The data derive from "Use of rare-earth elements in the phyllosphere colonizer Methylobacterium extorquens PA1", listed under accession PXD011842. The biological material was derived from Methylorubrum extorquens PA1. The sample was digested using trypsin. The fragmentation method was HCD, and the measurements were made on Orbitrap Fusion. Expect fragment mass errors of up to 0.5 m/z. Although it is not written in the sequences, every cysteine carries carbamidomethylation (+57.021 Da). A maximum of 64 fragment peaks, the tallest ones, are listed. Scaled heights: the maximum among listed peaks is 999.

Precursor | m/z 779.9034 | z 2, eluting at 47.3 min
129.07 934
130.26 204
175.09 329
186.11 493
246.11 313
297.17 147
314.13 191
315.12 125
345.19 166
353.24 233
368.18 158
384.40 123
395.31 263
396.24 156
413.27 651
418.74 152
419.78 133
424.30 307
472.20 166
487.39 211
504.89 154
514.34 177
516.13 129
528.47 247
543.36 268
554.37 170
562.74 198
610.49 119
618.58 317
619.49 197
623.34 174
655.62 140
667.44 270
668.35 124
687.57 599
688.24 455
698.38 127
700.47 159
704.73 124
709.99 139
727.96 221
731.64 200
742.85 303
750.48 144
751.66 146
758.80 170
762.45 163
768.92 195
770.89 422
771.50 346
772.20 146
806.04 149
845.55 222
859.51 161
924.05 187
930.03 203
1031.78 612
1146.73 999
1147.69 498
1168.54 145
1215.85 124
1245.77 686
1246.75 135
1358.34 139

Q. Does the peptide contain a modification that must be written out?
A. No reportable modification.

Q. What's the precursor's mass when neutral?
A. Computed: 1557.792 Da. Method: (m/z − 1.00728) × 2.

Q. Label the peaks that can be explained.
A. 175.09: y1 +R | 246.11: y2 +A | 345.19: y3 +V | 487.39: y5 +AA | 618.58: y6 +M | 731.64: y7 +L | 859.51: y8 +Q | 1031.78: y10 +GD | 1146.73: y11 +D | 1245.77: y12 +V | 623.34: y12^2 | 687.57: y13^2 +K | 751.66: y14^2 +Q | 186.11: b2 +GQ | 314.13: b3 +K | 413.27: b4 +V | 528.47: b5 +D | 700.47: b7 +GD | 297.17: b3-NH3 | 395.31: b4-H2O | 770.89: parent-H2O^2 | 1147.69: y11 isotope | 1246.75: y12 isotope

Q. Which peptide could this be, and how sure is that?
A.
* GQKVDGDQLMAAVAR - confident, 99%

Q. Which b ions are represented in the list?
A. b2, b3, b4, b5 and b7.

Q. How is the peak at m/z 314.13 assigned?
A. m/z 314.13 is labelled b3, which refers to the first 3 residues (GQK), charge 1+.

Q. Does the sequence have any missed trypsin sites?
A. 1 found, after K3.

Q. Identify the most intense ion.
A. The ion at m/z 1146.73 is y11, corresponding to the last 11 residues (DGDQLMAAVAR), charge 1+.